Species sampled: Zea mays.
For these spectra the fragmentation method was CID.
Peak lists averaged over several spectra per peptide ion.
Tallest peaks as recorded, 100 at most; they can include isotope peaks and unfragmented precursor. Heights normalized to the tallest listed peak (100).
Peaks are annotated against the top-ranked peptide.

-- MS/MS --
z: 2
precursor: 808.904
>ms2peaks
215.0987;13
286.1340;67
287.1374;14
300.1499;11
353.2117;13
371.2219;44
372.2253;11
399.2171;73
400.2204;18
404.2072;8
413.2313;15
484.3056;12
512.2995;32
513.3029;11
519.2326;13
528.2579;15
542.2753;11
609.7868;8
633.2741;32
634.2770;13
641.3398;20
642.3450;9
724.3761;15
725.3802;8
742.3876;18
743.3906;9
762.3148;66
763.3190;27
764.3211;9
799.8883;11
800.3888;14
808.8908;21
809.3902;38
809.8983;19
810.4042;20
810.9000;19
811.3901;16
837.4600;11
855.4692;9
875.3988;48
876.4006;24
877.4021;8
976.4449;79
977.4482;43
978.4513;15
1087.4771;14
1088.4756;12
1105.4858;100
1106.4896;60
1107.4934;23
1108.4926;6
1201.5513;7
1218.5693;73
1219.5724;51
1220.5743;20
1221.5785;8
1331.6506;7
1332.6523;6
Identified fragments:
| m/z | ion |
|---|---|
| 215.0987 | b2 |
| 286.1340 | b3 |
| 287.1374 | b3 iso1 |
| 300.1499 | int. DAI |
| 371.2219 | a4 |
| 372.2253 | a4 iso1 |
| 399.2171 | b4 |
| 400.2204 | b4 iso1 |
| 404.2072 | y3 |
| 413.2313 | int. DAII |
| 484.3056 | a5 |
| 512.2995 | b5 |
| 513.3029 | b5 iso1 |
| 519.2326 | y4 |
| 609.7868 | y10^2 |
| 633.2741 | y5 |
| 634.2770 | y5 iso1 |
| 641.3398 | b6 |
| 642.3450 | b6 iso1 |
| 724.3761 | b7-H2O |
| 725.3802 | b7-H2O iso1 |
| 742.3876 | b7 |
| 743.3906 | b7 iso1 |
| 762.3148 | y6 |
| 763.3190 | y6 iso1 |
| 764.3211 | y6 iso2 |
| 799.8883 | precursor-H2O^2 |
| 800.3888 | precursor-H2O^2 iso1 |
| 808.8908 | precursor^2 |
| 809.3902 | precursor^2 iso1 |
| 809.8983 | precursor^2 iso2 |
| 810.4042 | precursor^2 iso3 |
| 837.4600 | b8-H2O |
| 855.4692 | b8 |
| 875.3988 | y7 |
| 876.4006 | y7 iso1 |
| 877.4021 | y7 iso2 |
| 976.4449 | y8 |
| 977.4482 | y8 iso1 |
| 978.4513 | y8 iso2 |
| 1087.4771 | y9-H2O |
| 1088.4756 | y9-H2O iso1 |
| 1105.4858 | y9 |
| 1106.4896 | y9 iso1 |
| 1107.4934 | y9 iso2 |
| 1108.4926 | y9 iso3 |
| 1201.5513 | y10-NH3 |
| 1218.5693 | y10 |
| 1219.5724 | y10 iso1 |
| 1220.5743 | y10 iso2 |
| 1221.5785 | y10 iso3 |
| 1331.6506 | y11 |
| 1332.6523 | y11 iso1 |
Putative IDs: {"VDAIIETLENDEQK": "confident, 99%"}
Formula: C68H113N17O28
Share of listed intensity explained: 95%
Bonds covered: 10 of 13
Order not shown by the fragments: V1-D2, E12-K14